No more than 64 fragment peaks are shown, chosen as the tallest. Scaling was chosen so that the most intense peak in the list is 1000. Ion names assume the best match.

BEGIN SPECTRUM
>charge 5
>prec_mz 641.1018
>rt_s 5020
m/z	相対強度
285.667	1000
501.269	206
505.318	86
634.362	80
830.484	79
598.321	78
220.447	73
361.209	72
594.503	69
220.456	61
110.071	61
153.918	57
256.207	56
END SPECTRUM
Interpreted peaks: [(505.318, "y2"), (634.362, "y3"), (830.484, "y5"), (361.209, "b1"), (501.269, "b3-H3PO4"), (598.321, "b4-H3PO4"), (110.071, "immonium H")]
Matches:
1. [+229.1629]-MAS[+79.9663]PPPSGPPSAAHTPFHQS[+79.9663]PVEEK[+229.1629] (0.50)
2. [+229.1629]-MAS[+79.9663]PPPSGPPSAAHT[+79.9663]PFHQSPVEEK[+229.1629] (0.20)
3. [+229.1629]-MAS[+79.9663]PPPSGPPS[+79.9663]AAHTPFHQSPVEEK[+229.1629] (0.05)
4. [+229.1629]-MAS[+79.9663]PPPS[+79.9663]GPPSAAHTPFHQSPVEEK[+229.1629] (0.05)
5. something unlisted (0.20)
The site of the modification is ambiguous.
Source protein: Microtubule-associated protein 1A (Map1a, Q9QYR6)
Measured neutral mass: 3200.473 Da

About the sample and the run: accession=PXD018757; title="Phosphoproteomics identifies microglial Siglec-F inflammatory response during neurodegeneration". Organism(s): Mus musculus. Proteins were subjected to digestion with trypsin. Precursor fragmentation: HCD.